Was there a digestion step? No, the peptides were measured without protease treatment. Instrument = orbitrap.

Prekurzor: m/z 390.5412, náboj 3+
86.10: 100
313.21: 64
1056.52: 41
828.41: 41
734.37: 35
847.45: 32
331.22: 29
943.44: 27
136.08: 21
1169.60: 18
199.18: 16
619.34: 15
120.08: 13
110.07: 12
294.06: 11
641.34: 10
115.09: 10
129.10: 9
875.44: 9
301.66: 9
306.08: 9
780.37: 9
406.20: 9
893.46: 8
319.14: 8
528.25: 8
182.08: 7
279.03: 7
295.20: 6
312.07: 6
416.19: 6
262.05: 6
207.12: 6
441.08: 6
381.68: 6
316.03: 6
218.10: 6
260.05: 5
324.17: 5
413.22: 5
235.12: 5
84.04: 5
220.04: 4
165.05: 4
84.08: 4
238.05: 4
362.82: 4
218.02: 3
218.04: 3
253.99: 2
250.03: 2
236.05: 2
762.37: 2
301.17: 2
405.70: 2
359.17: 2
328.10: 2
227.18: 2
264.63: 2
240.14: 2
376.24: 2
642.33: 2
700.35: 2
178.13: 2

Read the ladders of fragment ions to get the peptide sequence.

The precursor m/z of 390.5412 at charge 3+ translates to a neutral mass of 1168.602 Da.

With water plus a proton (19.018) as the starting point, the y ladder from the C-terminus reads:
y1 182.08: +163.06 = Y
y2 319.14: +137.06 = H
y3 416.19: +97.05 = P
y5 700.35: +284.16 = possibly Q + R (order not shown)
y6 828.41: +128.06 = Q
y7 943.44: +115.03 = D
y8 1056.52: +113.08 = L/I
From the final y ion to the full peptide (MH+): 113.09 = L/I

Together the steps give LLDQ[284.16 Da]PHY, with each open stretch written as its mass. Mass does not tell L from I, so L stands for either.

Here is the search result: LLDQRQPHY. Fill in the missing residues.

The gap of 284.16 is RQ, calculated 284.160.
The whole peptide comes to 1168.599 Da, against 1168.602 measured.

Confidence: 99%
Peak annotations: 86.10 imm L/I | 1056.52 y(8) | 828.41 y(6) | 943.44 y(7) | 136.08 imm Y | 199.18 a(2) | 110.07 imm H | 406.20 y(6)-NH3++ | 319.14 y(2) | 528.25 internal DQRQ | 182.08 y(1) | 416.19 y(3) | 207.12 internal PH-CO | 413.22 internal QRQ | 235.12 internal PH | 84.04 imm Q-NH3 | 227.18 b(2) | 700.35 y(5)